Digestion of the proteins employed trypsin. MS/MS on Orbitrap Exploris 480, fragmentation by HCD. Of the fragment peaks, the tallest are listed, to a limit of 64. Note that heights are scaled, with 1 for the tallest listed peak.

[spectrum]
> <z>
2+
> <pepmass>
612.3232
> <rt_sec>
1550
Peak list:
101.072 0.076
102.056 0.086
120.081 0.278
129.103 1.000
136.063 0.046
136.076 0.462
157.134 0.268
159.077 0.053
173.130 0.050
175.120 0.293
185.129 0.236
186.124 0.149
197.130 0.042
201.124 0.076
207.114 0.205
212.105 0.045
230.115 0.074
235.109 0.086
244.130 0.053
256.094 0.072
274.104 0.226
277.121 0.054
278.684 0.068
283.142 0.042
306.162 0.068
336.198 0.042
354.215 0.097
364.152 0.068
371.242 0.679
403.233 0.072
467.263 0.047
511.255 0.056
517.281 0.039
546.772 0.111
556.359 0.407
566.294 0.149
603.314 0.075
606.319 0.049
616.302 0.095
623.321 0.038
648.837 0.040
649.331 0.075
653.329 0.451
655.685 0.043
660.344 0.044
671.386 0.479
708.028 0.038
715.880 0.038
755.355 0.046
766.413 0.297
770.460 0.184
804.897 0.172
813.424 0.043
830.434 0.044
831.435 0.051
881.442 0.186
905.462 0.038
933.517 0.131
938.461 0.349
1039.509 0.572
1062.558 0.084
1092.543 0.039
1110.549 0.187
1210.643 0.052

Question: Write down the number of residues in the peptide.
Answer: 11 residues long.

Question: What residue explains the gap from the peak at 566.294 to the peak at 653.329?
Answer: The difference is 87.035, which corresponds to serine (S), residue mass 87.032.

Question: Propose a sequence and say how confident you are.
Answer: LATGDLSYIDR [secure, 99%]

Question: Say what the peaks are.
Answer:
- 175.120: y1 +R
- 403.233: y3 +ID
- 566.294: y4 +Y
- 653.329: y5 +S
- 766.413: y6 +L
- 881.442: y7 +D
- 938.461: y8 +G
- 1039.509: y9 +T
- 1110.549: y10 +A
- 185.129: b2 +LA
- 511.255: y9-H2O++
- 1092.543: y10-H2O
- 546.772: y10-H2O++
- 157.134: a2
- 603.314: parent-H2O++
- 212.105: int ATG-H2O
- 230.115: int ATG
- 256.094: int TGD-H2O
- 274.104: int TGD
- 136.076: immonium Y
Probably co-isolated: KDGTVDIFRPDGKTQVSFEYVDGKPVR, 5+, precursor 611.52. Ions: b2 244.130, y3 371.242, y5 556.359, y6 671.386, y7 770.460, y8 933.517, y9 1062.558